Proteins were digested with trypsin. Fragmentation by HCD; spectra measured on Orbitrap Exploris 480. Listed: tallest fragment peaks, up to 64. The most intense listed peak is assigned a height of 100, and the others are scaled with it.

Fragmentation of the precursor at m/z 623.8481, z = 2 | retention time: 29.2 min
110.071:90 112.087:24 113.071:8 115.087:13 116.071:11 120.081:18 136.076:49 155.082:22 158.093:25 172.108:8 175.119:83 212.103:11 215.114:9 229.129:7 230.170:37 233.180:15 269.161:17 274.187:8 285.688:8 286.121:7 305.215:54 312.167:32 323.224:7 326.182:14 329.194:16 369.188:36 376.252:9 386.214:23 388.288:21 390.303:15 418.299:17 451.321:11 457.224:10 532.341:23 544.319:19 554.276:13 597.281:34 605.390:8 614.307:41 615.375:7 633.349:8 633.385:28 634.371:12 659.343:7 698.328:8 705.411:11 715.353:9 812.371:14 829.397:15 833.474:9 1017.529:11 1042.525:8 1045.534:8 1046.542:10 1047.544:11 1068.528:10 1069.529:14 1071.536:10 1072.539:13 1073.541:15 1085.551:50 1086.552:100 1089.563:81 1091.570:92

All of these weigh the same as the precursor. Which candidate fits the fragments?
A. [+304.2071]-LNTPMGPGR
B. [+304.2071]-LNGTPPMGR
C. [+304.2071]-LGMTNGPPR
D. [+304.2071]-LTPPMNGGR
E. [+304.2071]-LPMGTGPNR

Option: A; peptide: [+304.2071]-LNTPMGPGR. Matched b and y fragment ions: 9 for A, 5 for B, 3 for C, 3 for D and 4 for E.

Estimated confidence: 0.99
Ion assignments:
imm(R-17): 112.087
y1-17: 158.093
y1: 175.119
int. GPG: 212.103
y2-17: 215.114
int. PMG: 286.121
whole tag: 305.215
y3-17: 312.167
y3: 329.194
y4-17: 369.188
y4: 386.214
a1: 390.303
b1: 418.299
b2: 532.341
y6-17: 597.281
a3: 605.390
y6: 614.307
b3-18: 615.375
b3: 633.385
y7-17: 698.328
y7: 715.353
y8-17: 812.371
y8: 829.397